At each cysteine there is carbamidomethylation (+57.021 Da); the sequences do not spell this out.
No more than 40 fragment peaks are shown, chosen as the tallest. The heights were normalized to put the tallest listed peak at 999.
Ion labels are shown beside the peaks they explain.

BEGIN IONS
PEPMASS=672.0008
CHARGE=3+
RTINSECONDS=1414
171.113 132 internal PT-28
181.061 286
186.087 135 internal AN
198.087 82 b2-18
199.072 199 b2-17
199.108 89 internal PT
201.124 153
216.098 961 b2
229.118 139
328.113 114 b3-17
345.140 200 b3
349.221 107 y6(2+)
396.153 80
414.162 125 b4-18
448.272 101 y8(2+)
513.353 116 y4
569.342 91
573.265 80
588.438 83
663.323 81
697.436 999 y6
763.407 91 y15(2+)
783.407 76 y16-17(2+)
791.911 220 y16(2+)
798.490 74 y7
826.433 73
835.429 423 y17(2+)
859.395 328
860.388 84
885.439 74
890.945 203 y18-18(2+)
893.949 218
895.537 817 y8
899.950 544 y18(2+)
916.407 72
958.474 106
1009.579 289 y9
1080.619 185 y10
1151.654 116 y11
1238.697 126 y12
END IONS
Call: SQESGGTESAANPTPSPIRK
Match probability: 99%
Mods: none; Molecular formula: C82H136N26O33; Calculated monoisotopic mass: 2012.9763 Da; Mass error: +2.1 ppm; Share of listed intensity explained: 77%; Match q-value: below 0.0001

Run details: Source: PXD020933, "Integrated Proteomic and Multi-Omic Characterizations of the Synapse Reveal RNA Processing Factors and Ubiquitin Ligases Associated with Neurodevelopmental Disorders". Species listed for the study: Homo sapiens and Mus musculus. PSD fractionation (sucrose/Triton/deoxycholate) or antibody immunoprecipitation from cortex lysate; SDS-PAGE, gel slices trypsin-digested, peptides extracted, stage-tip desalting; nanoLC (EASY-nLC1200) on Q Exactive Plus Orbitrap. The sample: strain: hiPSC-derived induced neurons; material: induced neurons; time: 3 weeks; extract: postsynaptic density fraction. Digested with trypsin. The technique used to fragment the peptides was HCD.